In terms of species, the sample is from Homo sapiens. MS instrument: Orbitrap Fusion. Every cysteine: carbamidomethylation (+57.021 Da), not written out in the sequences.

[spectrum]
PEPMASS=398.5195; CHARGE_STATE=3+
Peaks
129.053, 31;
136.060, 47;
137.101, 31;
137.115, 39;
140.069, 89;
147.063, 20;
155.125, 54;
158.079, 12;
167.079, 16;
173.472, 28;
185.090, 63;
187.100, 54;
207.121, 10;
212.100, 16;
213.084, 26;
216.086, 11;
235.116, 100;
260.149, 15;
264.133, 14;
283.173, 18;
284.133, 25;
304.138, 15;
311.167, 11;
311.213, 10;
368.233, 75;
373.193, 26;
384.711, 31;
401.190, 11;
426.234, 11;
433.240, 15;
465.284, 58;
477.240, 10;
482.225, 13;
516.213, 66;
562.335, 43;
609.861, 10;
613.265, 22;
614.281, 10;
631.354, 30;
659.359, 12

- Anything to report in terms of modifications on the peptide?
  Yes. Mods: phosphorylation on S5 and a heavy SILAC label on K11.

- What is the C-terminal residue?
  Lysine, written K.

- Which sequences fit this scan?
  ETPHS[Phospho]PPGGVK[Label:13C(6)15N(2)] (prob. 99%)

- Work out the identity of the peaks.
  y1-H2O at 137.12, y1 at 155.13, int(PGG) at 212.10, b2-H2O at 213.08, int(PGGV) at 311.17, y3 at 311.21, y4 at 368.23, y8-H3PO4 2+ at 384.71, y9-H3PO4 2+ at 433.24, y5 at 465.28, y9 2+ at 482.23, y6 at 562.34, y7-H3PO4 at 631.35

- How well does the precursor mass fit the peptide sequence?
  The deviation from the calculated m/z of 398.5196 is -0.2 ppm.

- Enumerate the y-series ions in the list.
  y1, y3, y4, y5, y6 and y9.

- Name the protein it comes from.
  CapZ-interacting protein (RCSD1, Q6JBY9), residues 347 to 357.